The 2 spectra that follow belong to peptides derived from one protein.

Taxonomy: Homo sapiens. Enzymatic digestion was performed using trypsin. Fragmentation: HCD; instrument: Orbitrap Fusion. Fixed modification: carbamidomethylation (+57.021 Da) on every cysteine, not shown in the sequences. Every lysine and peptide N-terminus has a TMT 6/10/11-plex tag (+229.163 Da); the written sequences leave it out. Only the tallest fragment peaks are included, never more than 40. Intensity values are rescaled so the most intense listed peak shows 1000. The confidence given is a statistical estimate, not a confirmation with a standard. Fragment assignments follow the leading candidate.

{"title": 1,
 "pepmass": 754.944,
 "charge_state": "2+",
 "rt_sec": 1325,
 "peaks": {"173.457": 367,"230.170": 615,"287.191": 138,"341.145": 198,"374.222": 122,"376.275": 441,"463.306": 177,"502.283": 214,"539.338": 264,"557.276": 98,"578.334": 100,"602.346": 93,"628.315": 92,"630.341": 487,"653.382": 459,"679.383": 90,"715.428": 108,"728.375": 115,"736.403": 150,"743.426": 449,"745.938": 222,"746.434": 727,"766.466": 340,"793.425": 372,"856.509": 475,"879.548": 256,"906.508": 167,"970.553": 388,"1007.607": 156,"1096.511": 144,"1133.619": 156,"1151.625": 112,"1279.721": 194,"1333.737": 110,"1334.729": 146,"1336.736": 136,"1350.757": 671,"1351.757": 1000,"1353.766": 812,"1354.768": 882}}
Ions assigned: [(230.170, "tag ion"), (287.191, "b1"), (374.222, "b2"), (376.275, "y1"), (502.283, "b3"), (539.338, "y2"), (602.346, "a4"), (630.341, "b4"), (653.382, "y3"), (715.428, "a5"), (743.426, "b5"), (745.938, "precursor-H2O²⁺"), (746.434, "precursor-NH3²⁺"), (766.466, "y4"), (856.509, "b6"), (879.548, "y5"), (970.553, "b7"), (1007.607, "y6"), (1133.619, "b8")]
Top candidate: GSQQLLNYK 0.99

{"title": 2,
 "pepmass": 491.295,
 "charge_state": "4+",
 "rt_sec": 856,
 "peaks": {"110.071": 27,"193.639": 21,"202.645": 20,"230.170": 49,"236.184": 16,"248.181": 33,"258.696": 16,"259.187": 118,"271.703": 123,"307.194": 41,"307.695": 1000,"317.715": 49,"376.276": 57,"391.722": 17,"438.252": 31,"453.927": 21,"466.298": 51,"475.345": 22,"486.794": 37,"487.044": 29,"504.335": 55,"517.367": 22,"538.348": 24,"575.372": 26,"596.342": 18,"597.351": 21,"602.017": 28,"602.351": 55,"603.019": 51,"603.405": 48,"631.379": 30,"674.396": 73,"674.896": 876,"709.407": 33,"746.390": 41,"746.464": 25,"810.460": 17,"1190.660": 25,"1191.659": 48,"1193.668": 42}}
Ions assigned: [(193.639, "b1²⁺"), (230.170, "tag ion"), (307.695, "b3²⁺"), (376.276, "y1"), (453.927, "b8³⁺"), (486.794, "precursor-H2O⁴⁺"), (487.044, "precursor-NH3⁴⁺"), (504.335, "y2"), (538.348, "y5²⁺"), (597.351, "b3-NH3"), (603.405, "y3"), (631.379, "y7²⁺"), (674.896, "y8²⁺")]
Top candidate: RLN[+0.9840]SGEKDVQK 0.99

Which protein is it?
Semenogelin-2 (SEMG2, Q02383).

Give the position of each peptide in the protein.
GSQQLLNYK (102-110), RLNSGEKDVQK (417-427).

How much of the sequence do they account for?
Sequence coverage is 3% (20 of 582 residues).